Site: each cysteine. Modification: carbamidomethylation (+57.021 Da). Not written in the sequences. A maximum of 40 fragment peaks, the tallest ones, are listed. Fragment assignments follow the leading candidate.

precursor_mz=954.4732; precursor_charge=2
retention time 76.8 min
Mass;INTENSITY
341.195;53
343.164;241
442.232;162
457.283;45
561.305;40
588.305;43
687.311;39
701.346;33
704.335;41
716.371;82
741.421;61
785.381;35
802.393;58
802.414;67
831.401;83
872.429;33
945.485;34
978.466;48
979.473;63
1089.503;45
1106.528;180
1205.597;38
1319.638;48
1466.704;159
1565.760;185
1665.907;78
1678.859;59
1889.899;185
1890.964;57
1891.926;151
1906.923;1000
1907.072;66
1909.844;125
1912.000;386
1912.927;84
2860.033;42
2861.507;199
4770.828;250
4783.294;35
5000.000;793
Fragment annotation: y3 (341.195), y6 (716.371), y7 (831.401), y8 (978.466), y9 (1106.528), y10 (1205.597), y11 (1319.638), y12 (1466.704), y13 (1565.760), y14 (1678.859), b3 (343.164), b4 (442.232), b7 (802.414), y9-17 (1089.503), b7-17 (785.381)
What it could be:
1. NDIVFNVQFDEFVHGK (99%)
PTMs: none
Molecular formula: C88H126N22O26
Calculated mass: 1906.9214 Da
Precursor mass error: +5.5 ppm
Explained intensity: 27%
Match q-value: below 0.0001
Source protein: Dolichyl-diphosphooligosaccharide--protein glycosyltransferase 48 kDa subunit (XAT740_LOCUS9633, A0A814BMU2)
Measured neutral mass: 1906.932 Da
Residues whose order the peaks leave open: N1-D2, E11-V13, H14-K16

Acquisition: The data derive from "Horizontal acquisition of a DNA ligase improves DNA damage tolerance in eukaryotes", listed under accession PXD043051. The sample derives from Adineta vaga. Sample conditions: material: whole animal soluble protein extract. enzyme=trypsin. Instrument: timsTOF Pro.